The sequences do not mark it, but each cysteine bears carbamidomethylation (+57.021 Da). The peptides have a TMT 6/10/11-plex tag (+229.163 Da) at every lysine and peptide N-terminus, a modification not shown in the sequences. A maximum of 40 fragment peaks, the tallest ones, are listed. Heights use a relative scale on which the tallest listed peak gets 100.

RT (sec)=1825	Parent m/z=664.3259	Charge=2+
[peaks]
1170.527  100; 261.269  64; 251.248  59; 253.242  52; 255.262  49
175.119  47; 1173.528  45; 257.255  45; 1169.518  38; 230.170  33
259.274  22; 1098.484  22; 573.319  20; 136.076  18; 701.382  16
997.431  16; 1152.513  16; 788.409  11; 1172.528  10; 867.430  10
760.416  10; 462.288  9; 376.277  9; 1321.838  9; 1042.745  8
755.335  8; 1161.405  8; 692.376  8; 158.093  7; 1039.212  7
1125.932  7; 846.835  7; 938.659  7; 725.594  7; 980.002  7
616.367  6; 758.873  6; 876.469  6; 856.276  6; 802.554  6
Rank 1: TNQAGSYSDR
Est. probability: 0.99
Modifications: only the fixed ones; Formula: C51[13C]4H87N16[15N]O21; Matched intensity: 22%; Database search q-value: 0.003; Source protein: Uncharacterized protein (MGAL_10B006584, A0A8B6BZ76); Protein's organism: Mytilus galloprovincialis; Neutral mass: 1326.637 Da
Peak identities:
175.12	y1
230.17	intact tag
573.32	b3
136.08	immonium Y
701.38	b5
997.43	y9
788.41	b6
760.42	a6
755.34	y7
158.09	y1-NH3

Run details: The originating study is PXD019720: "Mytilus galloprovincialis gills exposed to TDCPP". The sample under study is from Mytilus galloprovincialis. Proteins were cut into peptides with trypsin. For these measurements the instrument was LTQ Orbitrap Elite.